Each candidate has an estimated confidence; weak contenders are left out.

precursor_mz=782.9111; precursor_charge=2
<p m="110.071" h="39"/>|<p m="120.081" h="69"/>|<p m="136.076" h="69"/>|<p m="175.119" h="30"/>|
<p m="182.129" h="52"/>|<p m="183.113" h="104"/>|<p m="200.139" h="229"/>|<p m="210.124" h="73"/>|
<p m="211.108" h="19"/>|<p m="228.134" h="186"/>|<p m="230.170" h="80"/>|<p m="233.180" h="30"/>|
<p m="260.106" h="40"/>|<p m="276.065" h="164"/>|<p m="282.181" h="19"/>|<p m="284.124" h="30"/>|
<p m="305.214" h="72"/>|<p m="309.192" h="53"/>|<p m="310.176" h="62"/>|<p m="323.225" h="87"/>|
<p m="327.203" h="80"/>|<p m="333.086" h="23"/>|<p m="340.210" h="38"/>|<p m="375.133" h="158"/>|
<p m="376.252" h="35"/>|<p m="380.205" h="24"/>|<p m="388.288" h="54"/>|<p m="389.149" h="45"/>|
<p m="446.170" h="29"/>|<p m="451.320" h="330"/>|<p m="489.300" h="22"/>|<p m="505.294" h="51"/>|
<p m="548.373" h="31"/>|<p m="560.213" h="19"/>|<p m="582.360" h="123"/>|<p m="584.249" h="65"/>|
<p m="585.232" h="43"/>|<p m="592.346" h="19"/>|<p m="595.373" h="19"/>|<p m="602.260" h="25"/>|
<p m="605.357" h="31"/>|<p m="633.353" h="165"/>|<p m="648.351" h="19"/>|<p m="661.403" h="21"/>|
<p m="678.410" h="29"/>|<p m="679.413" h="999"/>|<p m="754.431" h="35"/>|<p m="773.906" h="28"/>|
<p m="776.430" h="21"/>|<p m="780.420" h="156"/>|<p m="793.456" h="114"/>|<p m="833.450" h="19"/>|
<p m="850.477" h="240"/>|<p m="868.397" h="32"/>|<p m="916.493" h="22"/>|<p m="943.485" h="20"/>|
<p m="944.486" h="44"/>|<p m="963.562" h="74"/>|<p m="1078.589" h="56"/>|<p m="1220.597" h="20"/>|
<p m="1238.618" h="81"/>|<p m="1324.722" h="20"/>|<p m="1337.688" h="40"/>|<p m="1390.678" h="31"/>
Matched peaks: a2 (200.139), b2-H2O (210.124), b2-NH3 (211.108), b2 (228.134), internal-VC[+57.0215] (260.106), internal-C[+57.0215]D (276.065), cleaved tag (305.214), b3-H2O (309.192), b3-NH3 (310.176), b3 (327.203), internal-VC[+57.0215]D (375.133), internal-C[+57.0215]DL (389.149), internal-C[+57.0215]DLG (446.170), y1 (451.320), y2 (582.360), b5-H2O (584.249), b5-NH3 (585.232), b5 (602.260), y3-H2O (661.403), y3 (679.413), precursor-H2O++ (773.906), y4-NH3 (776.430), y4 (793.456), y5-NH3 (833.450), y5 (850.477), b8-H2O (868.397), y6 (963.562), y7 (1078.589), y8 (1238.618), y9 (1337.688)
Sequence: QVVC[+57.0215]DLGNPMK[+304.2071] (prob. 99%)
Mods: carbamidomethylation on C4 and a TMTpro tag on K11
Molecular formula: C60[13C]7H114N16[15N]2O20S2
Calculated mass: 1563.8074 Da
Error: +0.2 ppm
Protein: Integrin subunit alpha V (Itgav, F1LZX9)
Position in protein: 708-718
Residues the ladder does not order: Q1-V2

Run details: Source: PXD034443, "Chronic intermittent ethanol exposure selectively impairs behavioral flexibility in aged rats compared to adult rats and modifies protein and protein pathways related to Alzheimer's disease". The biological material was derived from Rattus norvegicus. Conditions of this sample: material: hippocampus; time: young adult (8 weeks old at start); tmt mix: ethanol gavage and water gavage rats; fraction: 18. The sample was digested using trypsin. Data acquired on Q Exactive HF.